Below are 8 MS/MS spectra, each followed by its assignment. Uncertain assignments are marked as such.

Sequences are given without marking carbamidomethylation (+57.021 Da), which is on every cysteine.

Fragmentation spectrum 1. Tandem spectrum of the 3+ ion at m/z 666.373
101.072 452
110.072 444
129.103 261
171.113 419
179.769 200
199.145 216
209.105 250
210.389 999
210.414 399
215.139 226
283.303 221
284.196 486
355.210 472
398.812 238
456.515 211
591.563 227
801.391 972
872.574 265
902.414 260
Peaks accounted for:
y3 +HAK	355.210
y7	801.391
b2 +LG	171.113
b3 +L	284.196
y1-H2O	129.103
Imm-Q	101.072
Imm-H	110.072
Leading candidate: LGLVTLQSVALTPDYAHAK
ID confidence: 0.60
Other candidates: none in contention

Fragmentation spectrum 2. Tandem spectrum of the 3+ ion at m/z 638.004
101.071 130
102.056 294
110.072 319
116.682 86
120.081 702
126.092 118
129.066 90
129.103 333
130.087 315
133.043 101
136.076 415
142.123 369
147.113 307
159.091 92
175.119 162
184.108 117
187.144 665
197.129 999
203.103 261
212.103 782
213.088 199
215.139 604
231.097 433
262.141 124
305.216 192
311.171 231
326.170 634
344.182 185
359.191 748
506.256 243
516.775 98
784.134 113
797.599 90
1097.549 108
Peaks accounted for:
y1 +K	147.113
y2 +D	262.141
y3 +P	359.191
y4 +F	506.256
b2 +IT	215.139
b3 +E	344.182
y1-H2O	129.103
y1-NH3	130.087
b2-H2O	197.129
b3-H2O	326.170
a2	187.144
internal PN-CO	184.108
internal TE-CO	203.103
internal PN	212.103
internal PD	213.088
internal TE	231.097
internal PNV	311.171
Imm-Q	101.071
Imm-E	102.056
Imm-H	110.072
Imm-F	120.081
Leading candidate: ITELPNVQGFHGIFPDK
ID confidence: 0.90
Other candidates: none in contention

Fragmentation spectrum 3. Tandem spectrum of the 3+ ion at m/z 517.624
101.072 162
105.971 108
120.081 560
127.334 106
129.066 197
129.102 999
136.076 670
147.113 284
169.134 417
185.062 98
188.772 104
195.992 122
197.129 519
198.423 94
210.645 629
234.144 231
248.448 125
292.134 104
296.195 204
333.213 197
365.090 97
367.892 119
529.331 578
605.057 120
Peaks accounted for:
y1 +K	147.113
y2 +S	234.144
y3 +V	333.213
y5 +PV	529.331
b2 +AG	129.066
b3 +Y	292.134
y1-H2O	129.102
a2	101.072
internal VP-CO	169.134
internal VP	197.129
internal VPV	296.195
Imm-F	120.081
Imm-Y	136.076
Leading candidate: AGYFKDQIVPVVSK
ID confidence: 0.90
Other candidates: none in contention

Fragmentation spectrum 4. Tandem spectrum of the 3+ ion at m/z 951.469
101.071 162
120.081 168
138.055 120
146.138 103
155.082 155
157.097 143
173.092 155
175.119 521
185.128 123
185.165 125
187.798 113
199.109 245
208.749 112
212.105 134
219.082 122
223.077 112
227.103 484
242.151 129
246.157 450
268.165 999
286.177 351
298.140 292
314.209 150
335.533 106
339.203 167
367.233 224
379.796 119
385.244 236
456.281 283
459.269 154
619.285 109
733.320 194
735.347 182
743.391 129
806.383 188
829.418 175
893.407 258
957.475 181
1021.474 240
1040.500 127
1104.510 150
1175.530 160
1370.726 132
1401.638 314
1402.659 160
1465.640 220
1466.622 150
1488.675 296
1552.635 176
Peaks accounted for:
y1 +R	175.119
y2 +A	246.157
y4 +NV	459.269
y6 +M(+15.99)E	735.347
y7 +A	806.383
y8 +S	893.407
y9 +Q	1021.474
y13	1465.640
y13++	733.320
b2 +AT	173.092
b3 +L	286.177
b4 +V	385.244
b5 +A	456.281
y8-CH4SO	829.418
y9-CH4SO	957.475
y10-CH4SO	1104.510
y13-CH4SO	1401.638
y14-CH4SO	1488.675
b2-H2O	155.082
b3-H2O	268.165
b4-H2O	367.233
b14-NH3	1370.726
internal AL	185.128
internal PE-CO	199.109
internal AM(+15.99)	219.082
internal PE	227.103
internal LQ	242.151
internal PEA	298.140
internal TLV	314.209
Imm-Q	101.071
Imm-F	120.081
Leading candidate: ATLVALQTFGNALSPEAM(+15.99)QSAM(+15.99)ENVAR
ID confidence: 0.90
Other candidates: none in contention

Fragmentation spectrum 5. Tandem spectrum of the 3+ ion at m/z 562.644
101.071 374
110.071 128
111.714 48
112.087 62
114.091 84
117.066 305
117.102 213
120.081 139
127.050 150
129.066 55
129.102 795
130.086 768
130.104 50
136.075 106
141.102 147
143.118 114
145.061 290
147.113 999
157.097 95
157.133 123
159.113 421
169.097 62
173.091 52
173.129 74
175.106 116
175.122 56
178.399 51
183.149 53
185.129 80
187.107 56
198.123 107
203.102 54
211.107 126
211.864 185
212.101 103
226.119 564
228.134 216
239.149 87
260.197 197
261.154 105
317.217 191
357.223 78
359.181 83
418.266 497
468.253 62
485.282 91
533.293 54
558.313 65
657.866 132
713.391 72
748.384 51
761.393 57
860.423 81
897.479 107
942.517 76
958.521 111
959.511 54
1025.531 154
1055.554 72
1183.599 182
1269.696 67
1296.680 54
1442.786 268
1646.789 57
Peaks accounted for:
y1 +K	147.113
y2 +I	260.197
y3 +G	317.217
y3++	159.113
y4 +T	418.266
y5 +D	533.293
y7 +TN	748.384
y9 +PL	958.521
y12++ +TVR	657.866
y13 +Q	1442.786
b2 +GS	145.061
y1-H2O	129.102
y1-NH3	130.086
y13-NH3++	713.391
b2-H2O	127.050
b3-H2O	226.119
a2	117.066
internal SV-H2O	169.097
internal SV	187.107
internal VQ	228.134
internal TVR	357.223
internal QTVR	485.282
Imm-Q	101.071
Imm-R-NH3	112.087
y1-H2O isotope	130.104
Leading candidate: GSVQTVRPLTNDTGIK
ID confidence: 0.99
Other candidates: none in contention

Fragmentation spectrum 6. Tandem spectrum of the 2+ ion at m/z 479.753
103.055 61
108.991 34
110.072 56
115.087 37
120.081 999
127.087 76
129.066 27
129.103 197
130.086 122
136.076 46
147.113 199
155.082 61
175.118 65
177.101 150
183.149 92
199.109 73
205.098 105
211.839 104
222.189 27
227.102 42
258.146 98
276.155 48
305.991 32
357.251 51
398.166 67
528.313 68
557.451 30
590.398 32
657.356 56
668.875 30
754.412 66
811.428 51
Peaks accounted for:
y1 +K	147.113
y3 +PI	357.251
y5 +GN	528.313
y6 +E	657.356
y7 +P	754.412
y8 +G	811.428
b2 +FG	205.098
y1-H2O	129.103
y1-NH3	130.086
a2	177.101
internal GP-CO	127.087
internal GP	155.082
internal PE-CO	199.109
internal PE	227.102
internal PEGN	398.166
Imm-F	120.081
Leading candidate: FGPEGNPIK
ID confidence: 0.99
Other candidates: none in contention

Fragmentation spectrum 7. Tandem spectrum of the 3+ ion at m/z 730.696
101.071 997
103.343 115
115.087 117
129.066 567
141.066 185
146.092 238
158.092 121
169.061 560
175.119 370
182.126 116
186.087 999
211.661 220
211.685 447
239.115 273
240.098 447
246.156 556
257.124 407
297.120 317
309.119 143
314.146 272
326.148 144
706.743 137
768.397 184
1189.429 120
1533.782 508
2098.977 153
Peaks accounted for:
y1 +R	175.119
y2 +A	246.156
y7	768.397
y13	1533.782
b2 +GQ	186.087
b3 +Q	314.146
b2-NH3	169.061
b3-NH3	297.120
a2	158.092
internal QQ	257.124
Imm-Q	101.071
Leading candidate: GQQQSQPQQQQRPAQPEAR
ID confidence: 0.90
Other candidates: none in contention

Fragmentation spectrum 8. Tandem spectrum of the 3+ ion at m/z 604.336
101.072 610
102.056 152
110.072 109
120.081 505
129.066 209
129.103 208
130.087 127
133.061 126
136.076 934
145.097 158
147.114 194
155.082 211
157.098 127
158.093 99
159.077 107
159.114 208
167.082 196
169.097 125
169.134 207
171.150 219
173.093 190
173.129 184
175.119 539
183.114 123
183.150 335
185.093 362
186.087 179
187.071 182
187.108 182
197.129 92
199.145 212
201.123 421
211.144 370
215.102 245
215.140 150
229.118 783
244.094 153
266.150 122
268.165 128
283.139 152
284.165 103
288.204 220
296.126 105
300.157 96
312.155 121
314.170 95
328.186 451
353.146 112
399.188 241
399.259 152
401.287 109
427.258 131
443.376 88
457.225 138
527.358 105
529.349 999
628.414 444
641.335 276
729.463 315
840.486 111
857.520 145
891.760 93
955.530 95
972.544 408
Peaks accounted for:
y1 +R	175.119
y2 +L	288.204
y3 +I	401.287
y4 +Q	529.349
y5 +V	628.414
y6 +T	729.463
y7 +Q	857.520
y8 +D	972.544
b2 +ID	229.118
b3 +V	328.186
b4 +V	427.258
y1-NH3	158.093
y7-NH3	840.486
y8-NH3	955.530
a2	201.123
a4	399.259
internal DVV	314.170
internal PSVD	399.188
Imm-Q	101.072
Imm-E	102.056
Leading candidate: IDVVEPSVDQTVQILR
ID confidence: 0.99
Other candidates: none in contention

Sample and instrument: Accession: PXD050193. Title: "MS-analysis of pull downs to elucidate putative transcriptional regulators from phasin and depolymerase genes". The sample under study is from Cupriavidus necator H16. Peptides were generated by digestion with trypsin. What were the spectra measured on? Q Exactive HF. Fragment peaks have been charge-reduced to 1+ wherever their charge could be determined.